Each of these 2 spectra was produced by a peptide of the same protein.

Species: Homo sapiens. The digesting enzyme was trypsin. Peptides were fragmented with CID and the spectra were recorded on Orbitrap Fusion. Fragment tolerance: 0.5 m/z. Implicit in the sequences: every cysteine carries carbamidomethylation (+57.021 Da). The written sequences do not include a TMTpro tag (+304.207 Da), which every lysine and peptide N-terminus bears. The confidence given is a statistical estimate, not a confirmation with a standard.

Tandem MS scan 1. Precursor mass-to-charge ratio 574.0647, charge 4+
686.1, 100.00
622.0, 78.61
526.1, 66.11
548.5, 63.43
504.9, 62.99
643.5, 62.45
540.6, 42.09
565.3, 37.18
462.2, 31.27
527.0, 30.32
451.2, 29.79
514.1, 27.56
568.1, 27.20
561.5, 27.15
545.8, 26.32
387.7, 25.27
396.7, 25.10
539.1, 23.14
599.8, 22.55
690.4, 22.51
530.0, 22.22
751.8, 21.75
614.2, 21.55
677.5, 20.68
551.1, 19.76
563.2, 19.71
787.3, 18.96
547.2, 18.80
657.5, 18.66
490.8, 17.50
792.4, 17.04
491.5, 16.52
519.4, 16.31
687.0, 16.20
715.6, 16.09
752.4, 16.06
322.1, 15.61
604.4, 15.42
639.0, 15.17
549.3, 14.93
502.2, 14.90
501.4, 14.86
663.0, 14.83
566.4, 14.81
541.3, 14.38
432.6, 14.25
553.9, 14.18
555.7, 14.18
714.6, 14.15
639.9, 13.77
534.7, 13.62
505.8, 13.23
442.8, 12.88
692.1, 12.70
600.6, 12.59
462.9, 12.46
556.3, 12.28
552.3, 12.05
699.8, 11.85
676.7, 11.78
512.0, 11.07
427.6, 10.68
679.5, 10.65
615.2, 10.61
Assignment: SISSLMGAFSGSCRPK
Chance of being right: 99%
Peak labels: y1 = 451.2; y6++ = 504.9; b8++ = 526.1; y2 or y7++ = 548.5; b9++ = 599.8; y8++ = 622.0; b10++ = 643.5; y9++ = 657.5; y10++ = 686.1; b5 = 792.4

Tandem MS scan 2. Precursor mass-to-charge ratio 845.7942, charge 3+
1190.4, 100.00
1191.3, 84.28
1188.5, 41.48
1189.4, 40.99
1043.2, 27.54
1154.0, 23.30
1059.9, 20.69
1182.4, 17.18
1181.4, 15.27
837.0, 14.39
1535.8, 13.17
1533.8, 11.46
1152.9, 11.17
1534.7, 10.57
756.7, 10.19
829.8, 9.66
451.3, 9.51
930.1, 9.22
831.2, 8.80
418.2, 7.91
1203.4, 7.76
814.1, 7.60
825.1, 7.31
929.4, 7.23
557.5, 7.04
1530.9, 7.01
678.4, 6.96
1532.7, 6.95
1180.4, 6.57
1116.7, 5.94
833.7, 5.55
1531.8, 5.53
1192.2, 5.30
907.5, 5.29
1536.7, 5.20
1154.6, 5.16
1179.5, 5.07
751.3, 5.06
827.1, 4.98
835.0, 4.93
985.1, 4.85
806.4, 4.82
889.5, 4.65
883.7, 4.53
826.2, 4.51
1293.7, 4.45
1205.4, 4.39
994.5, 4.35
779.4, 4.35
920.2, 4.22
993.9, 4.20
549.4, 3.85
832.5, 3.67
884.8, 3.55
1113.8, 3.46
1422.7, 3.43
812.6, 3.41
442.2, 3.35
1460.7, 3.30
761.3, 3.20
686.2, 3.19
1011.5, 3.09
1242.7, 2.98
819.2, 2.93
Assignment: LMETQQEEETEKK
Chance of being right: 99%
Peak labels: b1 = 418.2; y1 = 451.3; b2 = 549.4; y4++ = 557.5; b3 = 678.4; b4 = 779.4; y2 = 883.7; b5-H2O = 889.5; b5 = 907.5; y10++ = 929.4; b12++ = 1043.2; y12++ = 1059.9; y4 = 1113.8; y5 = 1242.7; b8 = 1293.7; b9 = 1422.7

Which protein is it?
cGMP-inhibited 3',5'-cyclic phosphodiesterase 3B (PDE3B, Q13370).

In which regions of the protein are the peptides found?
SISSLMGAFSGSCRPK (382-397), LMETQQEEETEKK (616-628).

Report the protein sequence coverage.
The peptides include 29 of the 1112 residues of the protein (3%).